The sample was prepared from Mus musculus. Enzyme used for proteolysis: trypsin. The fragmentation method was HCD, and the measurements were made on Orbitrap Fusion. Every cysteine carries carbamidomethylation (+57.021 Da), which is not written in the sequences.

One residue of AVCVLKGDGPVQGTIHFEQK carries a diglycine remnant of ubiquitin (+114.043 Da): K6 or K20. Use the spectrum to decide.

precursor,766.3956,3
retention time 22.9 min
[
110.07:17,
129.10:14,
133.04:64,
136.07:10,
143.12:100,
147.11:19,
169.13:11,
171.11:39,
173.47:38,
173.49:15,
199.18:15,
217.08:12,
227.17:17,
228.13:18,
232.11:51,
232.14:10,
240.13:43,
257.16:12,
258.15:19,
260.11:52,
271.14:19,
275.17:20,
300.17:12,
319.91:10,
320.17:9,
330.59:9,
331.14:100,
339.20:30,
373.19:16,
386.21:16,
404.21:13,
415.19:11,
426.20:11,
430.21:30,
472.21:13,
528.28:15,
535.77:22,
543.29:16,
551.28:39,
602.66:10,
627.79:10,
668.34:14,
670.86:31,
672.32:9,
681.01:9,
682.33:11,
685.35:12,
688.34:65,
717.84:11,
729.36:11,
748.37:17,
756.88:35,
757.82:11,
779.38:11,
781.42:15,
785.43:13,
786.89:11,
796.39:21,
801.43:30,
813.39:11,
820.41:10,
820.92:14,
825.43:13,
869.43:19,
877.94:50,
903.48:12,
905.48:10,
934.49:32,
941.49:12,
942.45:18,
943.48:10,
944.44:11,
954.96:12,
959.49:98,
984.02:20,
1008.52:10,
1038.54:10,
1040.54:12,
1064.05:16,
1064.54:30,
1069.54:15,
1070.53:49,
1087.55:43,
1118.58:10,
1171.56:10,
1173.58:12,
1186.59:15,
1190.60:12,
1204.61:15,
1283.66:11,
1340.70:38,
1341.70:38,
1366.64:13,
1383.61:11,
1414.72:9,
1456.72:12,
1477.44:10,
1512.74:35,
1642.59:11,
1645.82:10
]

When tested against y5 at 688.34, y8 at 959.49 and y9 at 1087.55, the placement at K6 holds and the placement at K20 does not. The peptide is AVCVLK[+114.0429]GDGPVQGTIHFEQK; the site is K6.

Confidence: 99%
Peak assignments:
143.12  a2
331.14  b3
959.49  y8
688.34  y5
133.04  imm(C(cam))
260.11  internal-VC
232.11  internal-VC-CO
877.94  y15++
1070.53  y9-NH3
1087.55  y9
171.11  b2
551.28  y4
1341.70  y12 iso1
1340.70  y12
1512.74  y14
756.88  y14++
934.49  y16++
670.86  y12++
801.43  y6
430.21  b4
535.77  y9-NH3++
984.02  y17++
275.17  y2
258.15  y2-NH3
869.43  y15-NH3++
147.11  y1
942.45  y8-NH3
228.13  internal-VQ
110.07  imm(H)
748.37  y14-NH3++
386.21  y3-H2O
1064.05  y18++
373.19  internal-CVL
543.29  b5
1069.54  y9-H2O
129.10  y1-H2O
785.43  b6
404.21  y3
472.21  internal-K[+114.0429]GDG
825.43  b7-NH3
941.49  y8-H2O
300.17  internal-K[+114.0429]G
257.16  y2-H2O
1283.66  y11
415.19  internal-K[+114.0429]GD